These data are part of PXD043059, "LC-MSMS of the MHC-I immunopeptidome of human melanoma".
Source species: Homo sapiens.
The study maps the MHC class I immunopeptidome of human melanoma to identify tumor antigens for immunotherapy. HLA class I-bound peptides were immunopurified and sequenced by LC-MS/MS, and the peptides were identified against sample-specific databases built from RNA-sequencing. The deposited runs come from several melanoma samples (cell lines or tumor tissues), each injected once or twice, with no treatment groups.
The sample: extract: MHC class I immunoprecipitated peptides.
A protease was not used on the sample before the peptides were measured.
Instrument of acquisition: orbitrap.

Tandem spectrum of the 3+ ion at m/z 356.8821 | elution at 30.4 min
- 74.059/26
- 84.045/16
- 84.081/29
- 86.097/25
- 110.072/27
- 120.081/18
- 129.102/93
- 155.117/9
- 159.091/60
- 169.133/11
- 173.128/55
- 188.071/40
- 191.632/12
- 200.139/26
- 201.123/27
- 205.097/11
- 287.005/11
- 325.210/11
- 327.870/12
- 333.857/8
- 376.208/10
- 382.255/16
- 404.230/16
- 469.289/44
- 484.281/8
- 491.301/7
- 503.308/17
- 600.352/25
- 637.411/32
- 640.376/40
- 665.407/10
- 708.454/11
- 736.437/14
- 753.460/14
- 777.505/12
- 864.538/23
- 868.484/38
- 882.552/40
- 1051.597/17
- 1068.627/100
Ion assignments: parent (1068.627), imm W (159.091), b4 (469.289), a6 (637.411), imm K-NH3 (84.081), y5 (600.352), b8 (864.538), y4 (503.308), y3 (404.230), int(PRK) (382.255), b7 (736.437), y8+++ (327.870), a7 (708.454), y1 (205.097), b6 (665.407), y8++ (491.301)
Call: SPRKPVAKW
Probability correct: 0.99
Modifications: none
Formula: C50H81N15O11
Monoisotopic mass: 1067.6240 Da
Cleavages seen: 6 of 8
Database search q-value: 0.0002
Protein match: Synaptotagmin-11 (SYT11, Q9BT88)
Species: Homo sapiens
Measured neutral mass: 1067.624 Da
Order not shown by the fragments: P2-K4